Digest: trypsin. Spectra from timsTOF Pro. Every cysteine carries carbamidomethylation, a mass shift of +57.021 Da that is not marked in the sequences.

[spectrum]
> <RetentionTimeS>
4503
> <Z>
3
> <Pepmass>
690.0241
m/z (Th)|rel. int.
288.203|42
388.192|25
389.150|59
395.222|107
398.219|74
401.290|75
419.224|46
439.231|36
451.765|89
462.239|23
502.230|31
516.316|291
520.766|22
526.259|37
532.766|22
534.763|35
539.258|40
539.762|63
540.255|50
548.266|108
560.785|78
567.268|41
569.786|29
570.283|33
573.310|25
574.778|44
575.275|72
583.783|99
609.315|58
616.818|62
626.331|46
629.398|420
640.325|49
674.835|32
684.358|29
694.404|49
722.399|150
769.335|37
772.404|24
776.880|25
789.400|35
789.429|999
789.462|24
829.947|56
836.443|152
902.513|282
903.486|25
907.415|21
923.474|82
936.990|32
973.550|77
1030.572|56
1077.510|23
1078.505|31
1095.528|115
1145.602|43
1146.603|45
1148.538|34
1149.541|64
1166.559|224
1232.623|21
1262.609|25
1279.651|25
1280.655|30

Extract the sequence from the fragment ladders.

The precursor at m/z 690.0241 with charge 3+ has a neutral mass of 2067.050 Da.

y ladder, read from the C-terminal end, beginning with water plus a proton (19.018):
y2 288.203: +269.185 = a gap that fits L/I + R (order open)
y3 401.290: +113.087 = L/I
y4 516.316: +115.026 = D
y5 629.398: +113.082 = L/I
y6 789.429: +160.031 = C(+57.02)
y7 902.513: +113.084 = L/I
y8 973.550: +71.037 = A
y9 1030.572: +57.022 = G
y10 1145.602: +115.030 = possibly D
y11 1232.623: +87.021 = S
Subtract the last y ion from the whole peptide (MH+): 835.43 = residues left unassigned

With a proton (1.007) as the starting point, the b ladder from the N-terminus reads:
b(n) 398.219: +397.212 = residues left unassigned
b(n) 609.315: +211.096 = a gap that fits N + P (order open)
b(n) 722.399: +113.084 = L/I
b(n) 836.443: +114.044 = N
b(n) 923.474: +87.031 = S
b(n) 1095.528: +172.054 = a gap that fits D + G (order open)
b(n) 1166.559: +71.031 = A
b(n) 1279.651: +113.092 = L/I

These singly charged ions give only part of the sequence: [397.212][211.096]LNS[115.030]GALCLDL[269.185]. L = Leu or Ile.

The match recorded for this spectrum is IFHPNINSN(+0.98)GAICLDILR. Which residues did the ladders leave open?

Gap 397.212 -> IFH (397.211)
Gap 211.096 -> PN (211.096)
Gap 115.030 -> N(+0.98) (115.027)
Gap 269.185 -> LR (269.185)
Its calculated mass is 2067.057 Da, and the precursor gives 2067.050.

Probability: 0.99
Labelled peaks:
y(2)	288.203
internal-CLD	389.150
y(6)++	395.222
b(3)	398.219
y(3)	401.290
internal-PNIN	439.231
y(7)++	451.765
b(8)++	462.239
internal-ICLD	502.230
y(4)	516.316
internal-PNINS	526.259
b(10)-H2O++	539.258
b(10)++	548.266
b(11)-H2O++	574.778
b(11)-NH3++	575.275
b(11)++	583.783
b(5)	609.315
y(11)++	616.818
y(5)	629.398
b(12)++	640.325
p-NH3+++	684.358
a(6)	694.404
b(6)	722.399
y(6)-NH3	772.404
b(14)++	776.880
y(6)	789.429
b(7)	836.443
y(7)	902.513
b(8)	923.474
y(8)	973.550
y(9)	1030.572
b(10)-H2O	1077.510
b(10)-NH3	1078.505
b(10)	1095.528
y(10)	1145.602
y(10) isotope	1146.603
b(11)-NH3	1149.541
b(11)	1166.559
y(11)	1232.623
b(12)-NH3	1262.609
b(12)	1279.651
b(12) isotope	1280.655